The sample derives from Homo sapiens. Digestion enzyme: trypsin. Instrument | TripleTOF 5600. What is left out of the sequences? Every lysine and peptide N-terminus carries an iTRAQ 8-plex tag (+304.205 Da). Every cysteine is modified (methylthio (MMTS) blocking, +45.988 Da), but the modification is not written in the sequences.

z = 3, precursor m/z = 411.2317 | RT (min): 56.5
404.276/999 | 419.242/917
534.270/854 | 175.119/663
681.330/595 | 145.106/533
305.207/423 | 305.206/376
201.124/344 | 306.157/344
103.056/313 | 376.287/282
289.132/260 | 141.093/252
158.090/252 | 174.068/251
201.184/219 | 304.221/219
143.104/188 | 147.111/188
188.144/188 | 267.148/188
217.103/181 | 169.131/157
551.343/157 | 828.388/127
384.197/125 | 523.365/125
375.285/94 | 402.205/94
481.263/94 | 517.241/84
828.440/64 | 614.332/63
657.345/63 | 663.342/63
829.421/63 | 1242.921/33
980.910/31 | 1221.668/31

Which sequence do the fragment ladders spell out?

Converting the precursor at m/z 411.2317 (3+) to neutral mass gives 1230.673 Da.

Reading the y ions from the C-terminus, with water plus a proton (19.018) as the start:
y1 175.119: +156.101 = R
y2 306.157: +131.038 = M
y3 419.242: +113.085 = L/I
y4 534.270: +115.028 = D
y5 681.330: +147.060 = F
y6 828.388: +147.058 = F
The whole peptide (MH+) lies 403.29 above the last y ion, matching V with the terminal +304.21

Take a proton (1.007) as the start and read the b series from the N-terminus:
b1 404.276: +403.269 = V with the terminal +304.21
b2 551.343: +147.067 = F

We match the spectrum to VFFDLMR, calculated mass 1230.674 Da. Caveat: nothing in these steps tells L from I.

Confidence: high
Fragment ions: 158.090 -> y_1-NH3, 175.119 -> y_1, 289.132 -> y_2-NH3, 305.207 -> cleaved tag, 306.157 -> y_2, 376.287 -> a_1, 404.276 -> b_1, 419.242 -> y_3, 517.241 -> y_4-NH3, 534.270 -> y_4, 551.343 -> b_2, 681.330 -> y_5, 828.388 -> y_6